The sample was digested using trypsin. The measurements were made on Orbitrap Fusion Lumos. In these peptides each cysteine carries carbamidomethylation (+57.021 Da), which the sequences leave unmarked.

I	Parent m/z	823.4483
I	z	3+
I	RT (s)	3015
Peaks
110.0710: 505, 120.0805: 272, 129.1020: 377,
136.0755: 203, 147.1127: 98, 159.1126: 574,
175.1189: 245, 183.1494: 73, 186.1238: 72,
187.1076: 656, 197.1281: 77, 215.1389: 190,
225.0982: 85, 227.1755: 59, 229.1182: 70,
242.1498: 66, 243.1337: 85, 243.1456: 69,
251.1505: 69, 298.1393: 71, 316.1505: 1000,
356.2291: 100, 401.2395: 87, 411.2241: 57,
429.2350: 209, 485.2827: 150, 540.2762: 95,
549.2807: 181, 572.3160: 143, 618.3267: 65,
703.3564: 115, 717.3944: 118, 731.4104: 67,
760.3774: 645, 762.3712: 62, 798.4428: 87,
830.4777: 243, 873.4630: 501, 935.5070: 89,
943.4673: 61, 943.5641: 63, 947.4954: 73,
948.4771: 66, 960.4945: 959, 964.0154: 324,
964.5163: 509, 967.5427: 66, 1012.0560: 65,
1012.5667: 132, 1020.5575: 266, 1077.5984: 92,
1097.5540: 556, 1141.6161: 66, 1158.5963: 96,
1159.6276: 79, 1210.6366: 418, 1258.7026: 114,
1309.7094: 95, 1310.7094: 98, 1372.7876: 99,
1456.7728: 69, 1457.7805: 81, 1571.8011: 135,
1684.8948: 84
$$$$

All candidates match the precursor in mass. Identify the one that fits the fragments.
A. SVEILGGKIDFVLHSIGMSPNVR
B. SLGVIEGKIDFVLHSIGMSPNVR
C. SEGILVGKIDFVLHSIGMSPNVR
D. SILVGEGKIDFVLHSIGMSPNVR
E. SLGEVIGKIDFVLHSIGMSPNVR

Answer: A, SVEILGGKIDFVLHSIGMSPNVR. b and y ions that find a matching peak: 26 for A, 20 for B, 20 for C, 20 for D and 20 for E.

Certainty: almost certain
Peak labels: {"316.1505": "b3+", "960.4945": "y9+", "187.1076": "b2+", "760.3774": "y7+", "159.1126": "a2+", "1097.5540": "y10+", "964.5163": "y18++ M+1", "110.0710": "imm. H", "873.4630": "y8+", "1210.6366": "y11+", "964.0154": "y18++", "120.0805": "imm. F", "1020.5575": "y19++", "175.1189": "y1+", "429.2350": "b4+", "215.1389": "internal EI-CO", "549.2807": "y10++", "485.2827": "y4+", "572.3160": "y5+", "1571.8011": "y14+", "1012.5667": "b10+", "703.3564": "y6+", "1258.7026": "b12+", "356.2291": "internal LGGK", "1310.7094": "y12+ M+1", "540.2762": "y10-H2O++", "1309.7094": "y12+", "935.5070": "y17++", "798.4428": "b15++", "401.2395": "a4+", "225.0982": "internal HS", "243.1337": "internal EI", "1684.8948": "y15+", "1457.7805": "y13+ M+1", "1159.6276": "b11+", "186.1238": "internal GK", "298.1393": "b3-H2O+", "229.1182": "internal VE", "243.1456": "y4++", "251.1505": "internal LH", "1456.7728": "y13+", "1141.6161": "y21++", "943.4673": "y9-NH3+", "227.1755": "internal IL", "411.2241": "b4-H2O+"}